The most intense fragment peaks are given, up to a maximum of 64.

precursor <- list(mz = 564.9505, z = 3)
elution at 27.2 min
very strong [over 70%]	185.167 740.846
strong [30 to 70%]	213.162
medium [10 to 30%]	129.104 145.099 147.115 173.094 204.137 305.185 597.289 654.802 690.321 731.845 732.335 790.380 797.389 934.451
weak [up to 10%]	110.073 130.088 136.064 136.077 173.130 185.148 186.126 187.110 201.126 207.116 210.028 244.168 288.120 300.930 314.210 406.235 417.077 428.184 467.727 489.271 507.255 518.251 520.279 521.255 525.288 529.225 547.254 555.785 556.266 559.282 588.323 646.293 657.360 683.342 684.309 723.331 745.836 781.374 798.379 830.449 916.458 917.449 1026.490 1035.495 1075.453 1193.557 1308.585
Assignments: y1 +K 147.115; y2 +G 204.137; y3 +T 305.185; y4 +T 406.235; y5 +N 520.279; y6 +Y 683.342; y7 +N 797.389; y8 +H 934.451; y8(2+) 467.727; y9 +T 1035.495; y9(2+) 518.251; y11 +GT 1193.557; y11(2+) 597.289; y12 +D 1308.585; y12(2+) 654.802; y13(2+) +A 690.321; y14(2+) +T 740.846; y15(2+) +V 790.380; b2 +IV 213.162; b3 +T 314.210; y1-H2O 129.104; y1-NH3 130.088; y2-H2O 186.126; y2-NH3 187.110; y12-NH3(2+) 646.293; y14-H2O(2+) 731.845; y14-NH3(2+) 732.335; y15-H2O(2+) 781.374; a2 185.167; precursor-NH3(3+) 559.282; int(TA-CO) 145.099; int(TA) 173.094; int(VT-CO) 173.130; int(VT) 201.126; int(TAD) 288.120; int(HNYN) 529.225; immonium H 110.073; immonium Y 136.077
Assignment: IVTADGTTHNYNTTGK
Estimated confidence: very strong
Other candidates: nothing close
Molecular formula: C71H113N21O27
Monoisotopic mass: 1691.8115 Da
Precursor mass error: +10.7 ppm
Explained intensity: 82%
Bonds covered: 14 of 15
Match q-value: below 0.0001
Observed mass: 1691.830 Da
Order taken from the database: G6-T7

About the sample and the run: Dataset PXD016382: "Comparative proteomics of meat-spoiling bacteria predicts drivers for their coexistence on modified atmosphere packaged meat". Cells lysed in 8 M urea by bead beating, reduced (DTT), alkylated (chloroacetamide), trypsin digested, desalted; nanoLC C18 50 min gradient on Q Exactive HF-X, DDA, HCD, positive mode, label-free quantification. Experimental condition: material: bacterial cells; medium: meat simulation medium; time: exponential growth phase. Cleavage enzyme: trypsin. Fragment spectra were generated by HCD and measured on Q Exactive HF-X.